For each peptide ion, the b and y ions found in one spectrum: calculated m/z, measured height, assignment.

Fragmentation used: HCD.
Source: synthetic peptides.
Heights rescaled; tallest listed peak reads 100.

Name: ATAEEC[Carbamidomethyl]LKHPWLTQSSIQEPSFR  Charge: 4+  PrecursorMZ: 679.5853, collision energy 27
173.092	6	b2
175.119	5	y1
253.640	23	y4++
322.187	3	y2
382.190	7	y6++
409.219	8	y3
438.732	4	y7++
502.214	3	b5
506.272	100	y4
513.254	2	b13+++
555.940	3	b14+++
584.951	2	b15+++
635.315	51	y5
694.342	1	b18+++
718.853	9	b12++
737.356	5	b19+++
763.373	83	y6
769.377	17	b13++
775.329	2	b7
833.406	15	b14++
876.457	14	y7
876.922	12	b15++
903.424	14	b8
920.438	34	b16++
963.489	6	y8
976.980	8	b17++
1040.483	2	b9
1041.010	4	b18++
1050.521	2	y9
1105.531	2	b19++
1436.699	1	b12

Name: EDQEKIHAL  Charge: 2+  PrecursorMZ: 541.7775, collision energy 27
132.102	33	y1
203.139	63	y2
245.077	20	b2
340.198	57	y3
419.743	35	y7++
440.712	76	b7++
453.282	19	y4
476.230	100	b8++
477.256	55	y8++
581.377	52	y5
710.420	57	y6
743.357	31	b6
838.478	25	y7
880.416	40	b7

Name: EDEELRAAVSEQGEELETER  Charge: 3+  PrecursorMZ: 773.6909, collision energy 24
175.119	8	y1
245.077	7	b2
304.162	9	y2
324.172	1	y5++
374.119	4	b3
388.693	2	y6++
405.209	32	y3
422.196	3	b7++
453.214	4	y7++
457.714	14	b8++
481.725	5	y8++
503.162	3	b4
507.249	20	b9++
534.252	50	y4
545.754	31	y9++
550.765	7	b10++
610.276	8	y10++
615.286	16	b11++
647.336	48	y5
653.792	26	y11++
679.315	30	b12++
703.326	10	y12++
707.826	21	b13++
772.347	25	b6
776.378	55	y6
836.868	23	b15++
843.384	5	b7
852.413	10	y15++
893.411	9	b16++
905.421	25	y7
908.955	6	y16++
914.421	27	b8
957.932	5	b17++
962.443	100	y8
973.477	7	y17++
1008.456	1	b18++
1013.490	55	b9
1037.998	8	y18++
1090.501	24	y9
1095.511	3	y19++
1100.522	16	b10
1219.544	7	y10
1229.564	20	b11
1306.576	17	y11
1357.623	4	b12
1405.644	3	y12
1414.645	1	b13

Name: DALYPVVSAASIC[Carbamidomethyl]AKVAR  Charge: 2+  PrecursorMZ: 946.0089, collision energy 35
175.119	8	y1
187.071	46	b2
246.156	5	y2
300.155	100	b3
345.224	5	y3
463.219	10	b4
473.319	3	y4
523.792	1	y10++
544.357	4	y5
560.271	4	b5
567.308	4	y11++
616.843	10	y12++
659.340	3	b6
666.377	2	y13++
704.387	10	y6
714.903	26	y14++
758.408	1	b7
796.435	6	y15++
817.471	7	y7
904.503	17	y8
975.540	20	y9
1046.578	13	y10
1133.609	36	y11
1232.678	17	y12
1331.746	4	y13
1428.799	14	y14

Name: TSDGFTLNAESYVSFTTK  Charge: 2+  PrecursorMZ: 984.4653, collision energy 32
147.113	13	y1
189.087	13	b2
248.160	29	y2
304.114	10	b3
349.208	46	y3
361.135	26	b4
496.277	37	y4
508.204	14	b5
583.309	100	y5
609.251	9	b6
682.377	35	y6
722.336	6	b7
836.378	2	b8
845.440	20	y7
907.416	4	b9
932.472	49	y8
1061.515	41	y9
1132.552	55	y10
1246.595	80	y11
1359.679	33	y12
1460.727	40	y13
1607.795	3	y14
1664.817	4	y15
1779.844	3	y16

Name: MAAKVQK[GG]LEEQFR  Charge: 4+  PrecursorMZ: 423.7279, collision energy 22
175.119	4	y1
203.085	8	b2
225.627	1	y3++
322.187	19	y2
371.874	3	b9+++
414.889	2	b10+++
450.246	17	y3
473.597	1	y10+++
497.276	24	y11+++
520.955	100	y12+++
532.280	8	y7++
557.308	2	b9++
579.289	26	y4
596.309	4	y8++
645.844	7	y9++
708.331	23	y5
709.891	11	y10++
745.410	6	y11++
821.415	6	y6